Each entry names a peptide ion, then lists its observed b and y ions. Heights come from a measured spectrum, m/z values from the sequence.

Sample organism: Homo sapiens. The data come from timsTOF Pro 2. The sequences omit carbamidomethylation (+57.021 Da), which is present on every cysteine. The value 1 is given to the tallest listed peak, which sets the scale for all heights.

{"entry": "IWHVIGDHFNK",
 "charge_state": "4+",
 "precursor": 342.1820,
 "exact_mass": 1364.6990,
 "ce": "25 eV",
 "mz": [261.16,359.17,408.22,437.23,536.30,545.28,660.31,717.33,830.42,929.48],
 "intensity": [0.96,0.58,0.57,0.22,0.32,0.44,0.29,1.00,0.47,0.21],
 "annotation": ["y2","y6^2","y3","b3","b4","y4","y5","y6","y7","y8"]}

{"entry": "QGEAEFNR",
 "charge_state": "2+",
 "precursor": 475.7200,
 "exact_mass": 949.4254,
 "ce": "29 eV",
 "mz": [289.16,315.13,436.23,565.27,636.31,765.35,776.32,822.37],
 "intensity": [0.48,0.44,1.00,0.71,0.61,0.37,0.21,0.67],
 "annotation": ["y2","b3","y3","y4","y5","y6","b7","y7"]}

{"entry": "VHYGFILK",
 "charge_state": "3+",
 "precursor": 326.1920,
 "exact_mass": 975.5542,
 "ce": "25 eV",
 "mz": [260.20,373.28,400.20,457.22,520.35,604.29],
 "intensity": [0.60,0.83,1.00,0.62,0.77,0.89],
 "annotation": ["y2","y3","b3","b4","y4","b5"]}

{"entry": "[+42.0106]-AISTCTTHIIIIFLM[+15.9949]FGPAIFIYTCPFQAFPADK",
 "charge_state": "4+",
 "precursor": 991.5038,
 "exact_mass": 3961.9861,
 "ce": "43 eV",
 "mz": [570.79,627.33,676.30,776.39,777.34,852.91,909.45,1020.51,1073.56,1140.57,1169.06,1253.66,1299.13,1355.68,1412.22],
 "intensity": [0.62,0.61,0.79,0.23,0.42,0.52,0.75,0.58,1.00,0.56,0.46,0.50,0.30,0.32,0.11],
 "annotation": ["b10^2","b11^2","b6","y7","b7","y14^2","y15^2","y9","b19^2","b10","y20^2","b11","y22^2","y23^2","y24^2"]}

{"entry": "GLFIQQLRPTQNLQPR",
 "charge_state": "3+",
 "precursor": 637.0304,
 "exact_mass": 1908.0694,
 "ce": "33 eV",
 "mz": [272.17,314.18,318.18,400.23,431.27,477.26,527.31,555.31,611.85,627.36,675.88,687.38,739.91,755.43,796.46,856.46,869.99,953.52,956.57],
 "intensity": [0.14,0.21,0.14,0.10,0.09,0.15,0.19,0.15,0.18,0.12,0.38,0.15,1.00,0.15,0.63,0.14,0.22,0.22,0.10],
 "annotation": ["y2","y5^2","b3","y3","b4","y8^2","b9^2","y9^2","y10^2","y5","y11^2","b6","y12^2","b13^2","y13^2","y7","y14^2","y8","b8"]}

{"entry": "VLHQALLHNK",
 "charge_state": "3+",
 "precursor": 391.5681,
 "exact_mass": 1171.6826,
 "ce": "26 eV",
 "mz": [199.61,256.15,312.70,350.22,398.21,478.28,480.77,511.30,537.31,549.31,624.38,662.40,695.42,823.48],
 "intensity": [0.68,0.74,0.61,0.54,1.00,0.26,0.74,0.49,0.63,0.47,0.62,0.41,0.47,0.57],
 "annotation": ["y3^2","y4^2","y5^2","b3","y3","b4","y8^2","y4","y9^2","b5","y5","b6","y6","y7"]}

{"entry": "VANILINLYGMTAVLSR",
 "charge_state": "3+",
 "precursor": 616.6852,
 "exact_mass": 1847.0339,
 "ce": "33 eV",
 "mz": [262.15,375.24,398.24,474.30,511.32,545.34,624.41,646.39,738.45,777.43,834.45,851.53,997.51,1071.62,1224.64],
 "intensity": [0.51,0.44,0.29,0.36,0.57,0.50,0.41,0.75,0.60,0.26,1.00,0.51,0.57,0.23,0.35],
 "annotation": ["y2","y3","b4","y4","b5","y5","b6","y6","b7","y7","y8","b8","y9","b10","y11"]}